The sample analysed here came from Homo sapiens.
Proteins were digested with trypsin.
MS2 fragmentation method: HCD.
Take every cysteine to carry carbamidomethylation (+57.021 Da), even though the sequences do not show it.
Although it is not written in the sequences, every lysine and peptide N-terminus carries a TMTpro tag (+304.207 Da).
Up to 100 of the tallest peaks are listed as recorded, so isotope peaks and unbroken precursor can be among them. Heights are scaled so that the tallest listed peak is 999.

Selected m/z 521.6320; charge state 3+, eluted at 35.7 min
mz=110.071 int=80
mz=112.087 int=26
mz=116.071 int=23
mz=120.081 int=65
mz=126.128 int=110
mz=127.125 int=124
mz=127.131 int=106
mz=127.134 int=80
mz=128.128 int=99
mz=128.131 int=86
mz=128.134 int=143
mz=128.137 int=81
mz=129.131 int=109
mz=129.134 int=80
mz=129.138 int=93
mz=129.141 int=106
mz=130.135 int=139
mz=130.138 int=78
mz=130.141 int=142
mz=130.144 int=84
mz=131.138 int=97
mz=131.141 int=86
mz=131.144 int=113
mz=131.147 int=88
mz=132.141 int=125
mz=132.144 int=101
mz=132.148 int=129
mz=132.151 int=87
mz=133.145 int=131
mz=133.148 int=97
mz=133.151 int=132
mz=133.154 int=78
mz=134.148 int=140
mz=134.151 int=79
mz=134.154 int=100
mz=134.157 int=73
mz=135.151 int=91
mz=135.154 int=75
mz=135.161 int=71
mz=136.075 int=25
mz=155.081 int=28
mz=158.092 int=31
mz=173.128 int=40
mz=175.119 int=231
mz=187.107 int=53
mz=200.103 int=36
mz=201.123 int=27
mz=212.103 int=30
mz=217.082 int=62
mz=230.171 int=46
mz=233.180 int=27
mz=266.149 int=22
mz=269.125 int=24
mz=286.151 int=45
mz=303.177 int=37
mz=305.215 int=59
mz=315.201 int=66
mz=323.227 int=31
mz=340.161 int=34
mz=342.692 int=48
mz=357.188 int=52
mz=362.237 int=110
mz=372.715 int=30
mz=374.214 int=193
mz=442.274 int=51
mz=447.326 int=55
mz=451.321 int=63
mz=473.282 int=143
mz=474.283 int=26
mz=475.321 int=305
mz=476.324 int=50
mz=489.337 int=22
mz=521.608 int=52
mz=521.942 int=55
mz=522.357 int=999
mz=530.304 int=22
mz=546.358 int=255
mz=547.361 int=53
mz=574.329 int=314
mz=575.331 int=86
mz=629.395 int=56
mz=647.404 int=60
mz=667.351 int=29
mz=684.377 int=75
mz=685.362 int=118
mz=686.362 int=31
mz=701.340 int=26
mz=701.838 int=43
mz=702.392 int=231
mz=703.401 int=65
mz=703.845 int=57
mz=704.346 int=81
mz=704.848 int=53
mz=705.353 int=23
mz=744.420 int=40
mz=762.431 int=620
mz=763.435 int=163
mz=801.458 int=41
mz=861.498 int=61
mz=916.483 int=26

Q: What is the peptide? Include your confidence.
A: GLATDVQTVAQR (0.99)

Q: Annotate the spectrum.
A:
- b_5, 762.431
- y_5, 574.329
- b_2, 475.321
- b_3, 546.358
- y_6, 702.392
- y_1, 175.119
- y_3, 374.214
- b_5 iso1, 763.435
- reporter, 128.134
- y_4, 473.282
- reporter, 130.141
- reporter, 134.148
- reporter, 130.135
- reporter, 133.151
- reporter, 133.145
- reporter, 132.148
- reporter, 132.141
- reporter, 127.125
- y_6-17, 685.362
- reporter, 131.144
- reporter, 126.128
- b_1, 362.237
- reporter, 129.131
- reporter, 127.131
- reporter, 129.141
- reporter, 132.144
- reporter, 134.154
- reporter, 128.128
- reporter, 133.148
- reporter, 131.138
- reporter, 129.138
- reporter, 135.151
- reporter, 131.147
- reporter, 132.151
- reporter, 131.141
- reporter, 128.131
- y_5 iso1, 575.331
- reporter, 130.144
- reporter, 128.137
- reporter, 127.134
- reporter, 129.134
- reporter, 134.151
- reporter, 130.138
- reporter, 133.154
- reporter, 135.154
- y_6-18, 684.377
- reporter, 134.157
- reporter, 135.161
- y_6 iso1, 703.401
- internal-TD, 217.082
- b_6, 861.498
- b_4, 647.404
- intact tag, 305.215
- b_4-18, 629.395
- a_2, 447.326
- b_3 iso1, 547.361
- y_3-17, 357.188
- b_2 iso1, 476.324
- y_6-18^2, 342.692
- y_2-17, 286.151
- y_7, 801.458
- internal-TV-28, 173.128
- b_5-18, 744.420
- y_2, 303.177
- internal-AQ, 200.103
- y_6-17 iso1, 686.362
- y_1-17, 158.092
- internal-TV, 201.123
- y_4 iso1, 474.283
- y_8, 916.483
- imm R-17, 112.087

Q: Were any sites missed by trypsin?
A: Zero missed sites.